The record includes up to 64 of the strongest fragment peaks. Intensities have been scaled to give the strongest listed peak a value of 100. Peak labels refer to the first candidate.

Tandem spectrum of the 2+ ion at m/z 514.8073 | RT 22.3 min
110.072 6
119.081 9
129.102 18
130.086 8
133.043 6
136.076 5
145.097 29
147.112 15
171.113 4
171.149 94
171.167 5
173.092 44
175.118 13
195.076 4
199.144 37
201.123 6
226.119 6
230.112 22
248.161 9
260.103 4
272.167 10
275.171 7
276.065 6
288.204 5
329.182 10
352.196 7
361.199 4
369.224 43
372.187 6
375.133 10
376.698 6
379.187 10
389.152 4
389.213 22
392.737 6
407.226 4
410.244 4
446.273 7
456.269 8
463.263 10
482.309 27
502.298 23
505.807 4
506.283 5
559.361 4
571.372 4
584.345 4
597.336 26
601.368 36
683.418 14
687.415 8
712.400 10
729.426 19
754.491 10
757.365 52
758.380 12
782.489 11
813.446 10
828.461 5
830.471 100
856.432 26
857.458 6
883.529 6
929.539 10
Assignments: 147.11 is y1 +K, 275.17 is y3 +GA, 389.21 is y4 +N, 502.30 is y5 +I, 601.37 is y6 +V, 729.43 is y7 +Q, 830.47 is y8 +T, 929.54 is y9 +V, 199.14 is b2 +VV, 129.10 is y1-H2O, 130.09 is y1-NH3, 201.12 is y2-NH3, 372.19 is y4-NH3, 584.35 is y6-NH3, 712.40 is y7-NH3, 813.45 is y8-NH3, 407.23 is y8-NH3²⁺, 456.27 is y9-H2O²⁺, 410.24 is b4-H2O, 171.15 is a2, 505.81 is parent-H2O²⁺, 230.11 is internal TQ, 329.18 is internal VTQ
Best hit: VVTQVINGAK (confident, 99%)
Mods: none; Elemental formula: C45H81N13O14; Monoisotopic mass: 1027.6026 Da; Mass error: -2.5 ppm; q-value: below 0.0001; Observed mass: 1027.600 Da; Residues whose order the peaks leave open: G8-A9
Looks chimeric with: TAVC(+57.02)DIPPR [z=2] - 173.09 is b2, 175.12 is y1, 369.22 is y3, 482.31 is y4, 597.34 is y5, 757.37 is y6, 856.43 is y7

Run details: Species in the dataset: Homo sapiens and Mus musculus. Sample conditions: strain: C57BL/6; material: cerebellum; genotype: wild type; extract: whole tissue lysate (8 M urea); method: Orbitrap Exploris 480. Proteolytic enzyme: trypsin. Fragmented by HCD.